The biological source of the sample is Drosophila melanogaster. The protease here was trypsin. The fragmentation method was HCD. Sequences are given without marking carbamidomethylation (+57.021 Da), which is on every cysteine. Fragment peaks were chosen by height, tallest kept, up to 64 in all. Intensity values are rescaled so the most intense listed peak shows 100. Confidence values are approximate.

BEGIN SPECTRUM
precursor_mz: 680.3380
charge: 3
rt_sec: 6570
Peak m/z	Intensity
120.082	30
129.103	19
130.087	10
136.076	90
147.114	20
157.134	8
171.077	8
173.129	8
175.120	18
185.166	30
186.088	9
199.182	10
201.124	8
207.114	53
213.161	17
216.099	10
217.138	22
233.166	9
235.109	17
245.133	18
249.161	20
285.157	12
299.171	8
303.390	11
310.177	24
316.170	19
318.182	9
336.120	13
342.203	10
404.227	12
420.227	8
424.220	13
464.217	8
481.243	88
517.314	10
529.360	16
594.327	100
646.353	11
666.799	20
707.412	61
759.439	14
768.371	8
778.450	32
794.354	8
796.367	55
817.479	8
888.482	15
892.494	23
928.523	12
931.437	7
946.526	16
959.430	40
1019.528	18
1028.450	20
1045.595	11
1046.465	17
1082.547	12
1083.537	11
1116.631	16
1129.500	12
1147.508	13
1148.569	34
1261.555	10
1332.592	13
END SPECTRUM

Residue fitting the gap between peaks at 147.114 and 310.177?
The match is tyrosine (Y): gap 163.063, residue mass 163.063.

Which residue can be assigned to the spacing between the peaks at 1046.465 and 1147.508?
The gap comes to 101.043. The residue that fits is threonine (T), residue mass 101.048.

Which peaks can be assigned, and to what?
147.114 (y1), 310.177 (y2), 424.220 (y3), 481.243 (y4), 594.327 (y5), 707.412 (y6), 778.450 (y7), 892.494 (y8), 235.109 (b2), 796.367 (b6), 959.430 (b7), 1046.465 (b8), 1147.508 (b9), 1261.555 (b10), 1332.592 (b11), 666.799 (b11^2), 129.103 (y1-18), 130.087 (y1-17), 464.217 (y4-17), 1028.450 (b8-18), 1129.500 (b9-18), 207.114 (a2), 768.371 (a6), 931.437 (a7), 186.088 (internal-NA), 216.099 (internal-TN), 285.157 (internal-IGN), 299.171 (internal-NAL), 120.082 (imm F), 136.076 (imm Y)

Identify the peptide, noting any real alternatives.
SFFREEYSTNALIGNYK
Certainty: firm, 99%

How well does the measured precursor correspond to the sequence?
The error is +6.2 ppm, given a calculated m/z of 680.3338.